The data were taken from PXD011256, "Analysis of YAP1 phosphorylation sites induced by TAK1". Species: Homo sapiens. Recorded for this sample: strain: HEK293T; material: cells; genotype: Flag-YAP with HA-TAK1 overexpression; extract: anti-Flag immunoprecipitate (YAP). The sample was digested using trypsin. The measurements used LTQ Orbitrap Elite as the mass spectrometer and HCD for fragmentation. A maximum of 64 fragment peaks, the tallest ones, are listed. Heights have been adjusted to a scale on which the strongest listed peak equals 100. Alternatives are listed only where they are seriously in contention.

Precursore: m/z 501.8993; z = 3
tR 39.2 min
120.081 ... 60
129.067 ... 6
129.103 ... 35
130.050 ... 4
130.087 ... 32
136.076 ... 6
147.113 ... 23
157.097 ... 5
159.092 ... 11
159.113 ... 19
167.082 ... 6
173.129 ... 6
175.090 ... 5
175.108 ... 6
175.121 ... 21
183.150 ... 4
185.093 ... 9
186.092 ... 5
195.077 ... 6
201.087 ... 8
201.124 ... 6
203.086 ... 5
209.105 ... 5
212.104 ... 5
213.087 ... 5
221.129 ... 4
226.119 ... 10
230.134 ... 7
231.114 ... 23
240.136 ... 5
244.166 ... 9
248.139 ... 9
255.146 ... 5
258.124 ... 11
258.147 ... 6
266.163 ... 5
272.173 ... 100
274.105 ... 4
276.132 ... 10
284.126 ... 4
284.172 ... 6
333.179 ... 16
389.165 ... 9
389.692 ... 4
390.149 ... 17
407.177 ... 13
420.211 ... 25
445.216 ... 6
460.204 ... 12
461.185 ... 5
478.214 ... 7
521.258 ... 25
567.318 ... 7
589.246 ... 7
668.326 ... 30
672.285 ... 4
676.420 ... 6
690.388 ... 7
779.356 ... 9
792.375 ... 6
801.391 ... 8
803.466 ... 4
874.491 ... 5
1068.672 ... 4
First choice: QFMAETQFTSGEK (confidence 0.99)
Formula: C65H98N16O23S; Calculated mass: 1502.6711 Da; Error: +3.3 ppm; Matched intensity: 51%; Backbone bonds with an ion: 8 of 12; Organism: Homo sapiens; Measured neutral mass: 1502.676 Da; Order not shown by the fragments: Q1-F2, E5-Q7, G11-E12
Labelled peaks: 120.081: imm F, 129.103: y1-H2O, 130.087: y1-NH3, 668.326: y6, 420.211: y4, 521.258: y5, 147.113: y1, 390.149: b3-NH3, 333.179: y3, 407.177: b3, 460.204: b4-H2O, 258.124: b2-H2O, 276.132: b2, 389.165: b3-H2O, 248.139: a2, 779.356: y7-NH3, 201.087: int. AE, 589.246: b5-H2O, 478.214: b4, 258.147: y2-H2O, 461.185: b4-NH3, 175.090: int. MA-CO, 203.086: int. MA, 389.692: y7-H2O^2, 274.105: int. SGE